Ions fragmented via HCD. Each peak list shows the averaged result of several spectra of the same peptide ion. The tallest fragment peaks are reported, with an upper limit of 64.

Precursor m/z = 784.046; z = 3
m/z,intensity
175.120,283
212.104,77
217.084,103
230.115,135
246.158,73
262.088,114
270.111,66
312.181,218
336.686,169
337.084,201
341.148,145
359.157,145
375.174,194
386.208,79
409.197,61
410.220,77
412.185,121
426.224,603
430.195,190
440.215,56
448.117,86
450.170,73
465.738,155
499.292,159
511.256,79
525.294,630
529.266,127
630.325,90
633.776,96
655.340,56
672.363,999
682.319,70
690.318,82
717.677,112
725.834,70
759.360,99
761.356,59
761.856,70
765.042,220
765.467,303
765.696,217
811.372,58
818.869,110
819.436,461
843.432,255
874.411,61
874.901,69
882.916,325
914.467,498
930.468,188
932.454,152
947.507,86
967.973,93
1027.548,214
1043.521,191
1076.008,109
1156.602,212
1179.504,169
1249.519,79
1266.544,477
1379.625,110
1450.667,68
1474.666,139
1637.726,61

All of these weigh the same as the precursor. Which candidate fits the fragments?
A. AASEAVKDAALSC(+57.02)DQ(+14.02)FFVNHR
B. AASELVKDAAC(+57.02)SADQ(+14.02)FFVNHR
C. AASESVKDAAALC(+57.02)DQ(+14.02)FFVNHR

Candidate A: AASEAVKDAALSC(+57.02)DQ(+14.02)FFVNHR. Per candidate, the matched b and y ions number 15 for A, 10 for B and 13 for C.

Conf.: near certain, 99%
Fragment matches: y1 175.120, b3-H2O 212.104, int SE 217.084, b3 230.115, y2 312.181, y5^2+ 336.686, b4-H2O 341.148, b4 359.157, int KDAA 386.208, y3-NH3 409.197, y6^2+ 410.220, b5-H2O 412.185, y3 426.224, b5 430.195, b6-H2O 511.256, y4 525.294, b6 529.266, y5-NH3 655.340, y5 672.363, y6 819.436, b9 843.432, b10 914.467, b11 1027.548